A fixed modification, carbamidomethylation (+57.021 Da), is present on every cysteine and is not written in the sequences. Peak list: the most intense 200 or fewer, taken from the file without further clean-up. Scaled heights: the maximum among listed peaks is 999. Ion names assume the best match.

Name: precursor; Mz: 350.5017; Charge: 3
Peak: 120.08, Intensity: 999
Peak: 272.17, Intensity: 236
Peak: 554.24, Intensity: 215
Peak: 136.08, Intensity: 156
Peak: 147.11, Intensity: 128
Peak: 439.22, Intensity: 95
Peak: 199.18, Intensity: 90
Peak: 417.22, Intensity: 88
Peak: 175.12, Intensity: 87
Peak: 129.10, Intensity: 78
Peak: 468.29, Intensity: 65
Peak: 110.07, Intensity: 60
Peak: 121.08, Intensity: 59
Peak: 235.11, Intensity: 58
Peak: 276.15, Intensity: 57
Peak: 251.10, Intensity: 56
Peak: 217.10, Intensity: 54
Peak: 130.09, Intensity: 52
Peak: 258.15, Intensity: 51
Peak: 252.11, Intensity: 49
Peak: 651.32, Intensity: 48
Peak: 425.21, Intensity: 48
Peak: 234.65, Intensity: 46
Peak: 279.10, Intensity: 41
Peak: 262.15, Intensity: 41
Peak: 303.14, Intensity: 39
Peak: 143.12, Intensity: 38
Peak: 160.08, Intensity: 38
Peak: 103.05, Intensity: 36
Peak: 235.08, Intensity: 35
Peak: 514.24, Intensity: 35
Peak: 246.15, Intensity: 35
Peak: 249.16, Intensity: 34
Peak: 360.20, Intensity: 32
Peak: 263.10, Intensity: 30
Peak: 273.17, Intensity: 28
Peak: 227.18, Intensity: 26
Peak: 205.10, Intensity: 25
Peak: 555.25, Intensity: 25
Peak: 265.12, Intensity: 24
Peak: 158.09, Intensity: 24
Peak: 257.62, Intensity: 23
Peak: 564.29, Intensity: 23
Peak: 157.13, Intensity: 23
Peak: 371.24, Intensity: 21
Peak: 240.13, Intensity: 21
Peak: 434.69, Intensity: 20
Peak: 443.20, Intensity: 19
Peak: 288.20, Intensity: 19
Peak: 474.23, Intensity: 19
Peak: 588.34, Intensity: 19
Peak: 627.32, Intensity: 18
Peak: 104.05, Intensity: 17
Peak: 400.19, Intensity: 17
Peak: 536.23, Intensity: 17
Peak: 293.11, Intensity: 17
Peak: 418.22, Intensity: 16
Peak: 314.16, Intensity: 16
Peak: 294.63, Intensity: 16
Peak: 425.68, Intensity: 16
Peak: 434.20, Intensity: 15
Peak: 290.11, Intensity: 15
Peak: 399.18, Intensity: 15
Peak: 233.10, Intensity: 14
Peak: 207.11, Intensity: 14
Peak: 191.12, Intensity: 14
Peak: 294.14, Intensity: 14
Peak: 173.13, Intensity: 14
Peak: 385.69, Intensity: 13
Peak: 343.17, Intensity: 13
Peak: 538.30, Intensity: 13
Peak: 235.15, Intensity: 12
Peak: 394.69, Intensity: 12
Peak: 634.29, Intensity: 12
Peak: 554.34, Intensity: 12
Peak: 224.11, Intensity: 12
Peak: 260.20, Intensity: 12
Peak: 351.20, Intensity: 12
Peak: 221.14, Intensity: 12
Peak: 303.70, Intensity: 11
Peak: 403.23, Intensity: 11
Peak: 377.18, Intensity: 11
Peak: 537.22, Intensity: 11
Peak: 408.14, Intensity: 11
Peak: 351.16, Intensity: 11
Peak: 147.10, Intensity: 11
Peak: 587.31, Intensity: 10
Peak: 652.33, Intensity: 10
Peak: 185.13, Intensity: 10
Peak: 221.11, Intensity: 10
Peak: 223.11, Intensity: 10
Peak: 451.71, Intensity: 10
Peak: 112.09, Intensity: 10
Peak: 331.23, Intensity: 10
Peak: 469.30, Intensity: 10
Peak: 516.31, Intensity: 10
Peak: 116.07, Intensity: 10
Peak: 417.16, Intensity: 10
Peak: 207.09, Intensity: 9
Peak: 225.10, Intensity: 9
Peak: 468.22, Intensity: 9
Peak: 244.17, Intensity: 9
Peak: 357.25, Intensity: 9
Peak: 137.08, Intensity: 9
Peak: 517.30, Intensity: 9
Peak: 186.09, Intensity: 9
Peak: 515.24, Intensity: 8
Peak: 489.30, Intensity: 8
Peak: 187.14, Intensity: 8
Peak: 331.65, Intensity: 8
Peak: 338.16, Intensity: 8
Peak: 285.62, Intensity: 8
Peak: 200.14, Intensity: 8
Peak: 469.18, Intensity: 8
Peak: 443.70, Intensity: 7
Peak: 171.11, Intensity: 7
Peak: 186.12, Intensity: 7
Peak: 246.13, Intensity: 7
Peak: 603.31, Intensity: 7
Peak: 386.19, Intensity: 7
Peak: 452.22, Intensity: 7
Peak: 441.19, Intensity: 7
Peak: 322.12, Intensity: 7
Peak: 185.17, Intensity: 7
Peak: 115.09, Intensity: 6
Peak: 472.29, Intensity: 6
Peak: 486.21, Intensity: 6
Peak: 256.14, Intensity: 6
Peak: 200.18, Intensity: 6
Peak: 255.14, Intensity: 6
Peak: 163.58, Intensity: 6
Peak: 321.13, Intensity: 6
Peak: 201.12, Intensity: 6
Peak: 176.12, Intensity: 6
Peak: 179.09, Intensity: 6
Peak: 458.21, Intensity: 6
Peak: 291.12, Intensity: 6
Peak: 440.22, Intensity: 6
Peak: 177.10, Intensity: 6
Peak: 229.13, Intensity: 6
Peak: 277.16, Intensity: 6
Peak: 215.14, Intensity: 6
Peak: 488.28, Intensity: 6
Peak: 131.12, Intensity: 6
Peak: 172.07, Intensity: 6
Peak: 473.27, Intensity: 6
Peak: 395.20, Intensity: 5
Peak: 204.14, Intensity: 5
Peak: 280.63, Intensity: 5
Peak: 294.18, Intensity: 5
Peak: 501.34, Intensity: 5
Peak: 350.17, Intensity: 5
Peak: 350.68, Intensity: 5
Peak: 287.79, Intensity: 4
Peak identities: 175.12 y1, 246.15 y2, 360.20 y3, 417.22 y4, 564.29 y5, 651.32 y6, 394.69 y7²⁺, 451.71 y8²⁺, 399.18 b3, 486.21 b4, 158.09 y1-NH3, 229.13 y2-NH3, 343.17 y3-NH3, 400.19 y4-NH3, 634.29 y6-NH3, 385.69 y7-H2O²⁺, 443.20 y8-NH3²⁺, 469.18 b4-NH3, 458.21 a4, 110.07 immonium H, 112.09 immonium R-NH3, 120.08 immonium F, 121.08 immonium F 13C, 176.12 y1 13C, 386.19 y7-H2O²⁺ 13C, 395.20 y7²⁺ 13C, 418.22 y4 13C, 443.70 y8-NH3²⁺ 13C, 452.22 y8²⁺ 13C, 652.33 y6 13C
Shortlist:
1. FNHSFGNAR | high, 99%
Precursor error: -0.6 ppm | Matched intensity: 36% | Bond coverage: 8 of 8 | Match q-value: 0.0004

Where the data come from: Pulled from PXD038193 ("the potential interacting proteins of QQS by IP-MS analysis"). In terms of species, the sample is from Arabidopsis thaliana. Proteins were subjected to digestion with trypsin. Fragmentation by HCD; spectra measured on LTQ.